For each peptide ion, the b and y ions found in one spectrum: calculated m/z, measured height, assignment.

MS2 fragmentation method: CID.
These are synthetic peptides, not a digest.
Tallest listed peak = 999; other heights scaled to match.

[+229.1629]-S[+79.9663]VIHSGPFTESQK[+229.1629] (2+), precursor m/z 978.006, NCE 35
376.276 639 y1
397.169 120 b1
484.766 30 y6++
494.247 10 b7++
496.237 30 b2
504.334 110 y2
533.293 20 y7++
561.803 40 y8++
591.366 629 y3
605.319 40 y9++
609.321 440 b3
618.305 30 b9++
673.849 150 y10++
682.826 40 b10++
720.409 340 y4
726.342 20 b11++
730.391 70 y11++
746.380 420 b4
779.925 60 y12++
790.371 260 b12++
821.457 410 y5
833.412 190 b5
890.433 290 b6
968.525 350 y6
1065.578 460 y7
1122.599 989 y8
1134.555 80 b8
1209.631 979 y9
1235.602 30 b9
1346.690 999 y10
1364.645 180 b10
1451.677 30 b11
1459.774 380 y11
1558.843 220 y12
1579.735 180 b12

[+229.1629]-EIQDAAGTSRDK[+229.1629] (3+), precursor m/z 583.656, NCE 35
324.206 10 y3++
359.213 80 b1
367.722 20 y4++
376.276 130 y1
418.245 10 y5++
446.756 20 y6++
472.297 50 b2
482.275 30 y7++
491.303 90 y2
517.793 999 y8++
575.307 70 y9++
600.355 30 b3
629.833 50 b10++
639.336 110 y10++
687.347 140 b11++
695.878 200 y11++
715.382 579 b4
734.436 10 y4
786.419 60 b5
857.457 60 b6
914.478 20 b7

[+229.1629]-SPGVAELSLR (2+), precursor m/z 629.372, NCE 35
288.203 30 y2
317.202 440 b1
375.235 20 y3
414.255 10 b2
471.276 130 b3
488.319 589 y4
570.345 180 b4
617.362 50 y5
641.382 130 b5
688.399 90 y6
770.425 589 b6
787.467 30 y7
844.489 50 y8
883.509 140 b7
941.541 999 y9
970.541 140 b8
1083.625 100 b9

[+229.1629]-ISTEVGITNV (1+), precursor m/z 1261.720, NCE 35
430.286 50 b2
503.282 20 y5
531.334 80 b3
660.377 559 b4
731.393 70 y7
759.445 539 b5
816.466 789 b6
919.473 10 y9
929.551 999 b7
1030.598 450 b8
1144.641 390 b9

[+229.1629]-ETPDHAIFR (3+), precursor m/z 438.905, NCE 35
175.119 210 y1
322.187 709 y2
359.213 110 b1
379.701 30 y6++
405.203 999 b5++
428.227 70 y7++
435.271 80 y3
440.722 30 b6++
460.260 160 b2
478.751 370 y8++
497.264 90 b7++
506.309 959 y4
557.313 20 b3
570.798 40 b8++
643.367 80 y5
672.340 709 b4
758.394 30 y6

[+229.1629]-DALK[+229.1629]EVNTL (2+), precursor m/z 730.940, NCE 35
345.197 220 b1
416.234 70 b2
443.792 130 b4++
508.313 410 b5++
529.318 100 b3
557.847 569 b6++
558.845 50 y8++
614.869 999 b7++
665.393 699 b8++
886.576 40 b4
932.561 110 y6
1015.619 50 b5
1045.646 70 y7
1114.687 60 b6
1116.683 220 y8
1228.730 20 b7

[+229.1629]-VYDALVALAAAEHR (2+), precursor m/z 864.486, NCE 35
312.178 140 y2
329.239 180 b1
384.212 10 y7++
441.220 20 y3
492.302 120 b2
512.258 40 y4
561.325 20 y11++
583.295 80 y5
607.329 999 b3
654.332 180 y6
678.366 300 b4
700.370 20 y13++
767.416 170 y7
777.430 50 b13++
791.450 430 b5
838.453 430 y8
890.518 350 b6
937.521 330 y9
961.556 350 b7
1050.605 210 y10
1074.640 210 b8
1121.643 989 y11
1145.677 200 b9
1216.714 120 b10
1236.670 160 y12
1287.751 90 b11
1399.733 400 y13
1416.794 140 b12
1553.853 80 b13

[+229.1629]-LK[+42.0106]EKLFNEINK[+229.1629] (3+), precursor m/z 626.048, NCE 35
302.205 20 y3++
343.254 20 b1
376.276 370 y1
385.752 190 b4++
423.748 30 y5++
442.294 180 b5++
490.319 999 y2
497.282 30 y6++
513.360 40 b2
515.829 440 b6++
553.824 50 y7++
572.850 210 b7++
603.403 559 y3
617.871 140 y8++
637.371 280 b8++
642.402 20 b3
693.913 470 b9++
732.445 330 y4
750.935 230 b10++
767.446 30 y10++
770.497 70 b4
846.488 450 y5
883.581 60 b5
993.557 90 y6
1030.650 50 b6
1106.641 20 y7
1144.693 10 b7